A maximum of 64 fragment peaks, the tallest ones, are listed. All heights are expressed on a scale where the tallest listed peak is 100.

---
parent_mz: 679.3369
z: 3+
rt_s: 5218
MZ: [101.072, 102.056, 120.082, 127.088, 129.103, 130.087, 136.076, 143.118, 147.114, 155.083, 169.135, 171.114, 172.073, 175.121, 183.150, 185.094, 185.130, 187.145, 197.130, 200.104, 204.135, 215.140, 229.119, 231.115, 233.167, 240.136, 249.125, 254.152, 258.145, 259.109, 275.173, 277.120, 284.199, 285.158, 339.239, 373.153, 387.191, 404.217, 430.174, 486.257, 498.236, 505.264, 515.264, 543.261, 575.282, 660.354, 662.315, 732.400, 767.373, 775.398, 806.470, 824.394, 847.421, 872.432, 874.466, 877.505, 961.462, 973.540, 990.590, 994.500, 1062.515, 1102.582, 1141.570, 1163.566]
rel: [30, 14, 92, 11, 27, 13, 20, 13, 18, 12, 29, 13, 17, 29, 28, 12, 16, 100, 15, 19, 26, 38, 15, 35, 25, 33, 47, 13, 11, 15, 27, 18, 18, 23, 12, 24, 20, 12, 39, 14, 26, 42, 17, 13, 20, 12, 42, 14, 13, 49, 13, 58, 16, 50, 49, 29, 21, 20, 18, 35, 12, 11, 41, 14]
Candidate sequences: {"EFNGIIAQTTNDNITEAGK": "almost certain, 99%"}
Modified residues: none
Theoretical neutral mass: 2034.9858 Da
Error: +1.5 ppm
Matched intensity: 37%
Protein: Cytochrome b-c1 complex reductase subunit, mitochondrial (COR1, A0A1D8PP59)
Precursor neutral mass: 2034.989 Da
Order not fixed by the main ion series: E1-F2, N3-Q8, N13-I14
Annotation:
m/z 120.082: imm F
m/z 249.125: a2
m/z 505.264: y5
m/z 430.174: b4-H2O
m/z 101.072: imm Q
m/z 129.103: y1-H2O
m/z 275.173: y3
m/z 204.135: y2
m/z 373.153: b3-H2O
m/z 285.158: internal-NGI
m/z 961.462: y9
m/z 387.191: y4-NH3
m/z 147.114: y1
m/z 284.199: internal-GII
m/z 277.120: b2
m/z 847.421: y8
m/z 259.109: b2-H2O
m/z 1163.566: y11
m/z 732.400: y7
m/z 102.056: a1
m/z 130.087: y1-NH3
m/z 543.261: b5-H2O
m/z 1062.515: y10
m/z 404.217: y4
m/z 258.145: y3-NH3
Probable second peptide in the scan: TIFGIGYQTAER (2+, m/z 678.35): y1 175.121, b2 215.140, y6 767.373, y7 824.394, y9 994.500, y10 1141.570

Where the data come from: Organism: Candida albicans. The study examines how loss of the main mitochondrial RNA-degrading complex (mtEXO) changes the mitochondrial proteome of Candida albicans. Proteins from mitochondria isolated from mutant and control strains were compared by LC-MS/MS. Conditions of this sample: material: isolated mitochondria; extract: FASP trypsin digest. Protease for the digest: trypsin. The measurements used LTQ Orbitrap Elite as the mass spectrometer and HCD for fragmentation.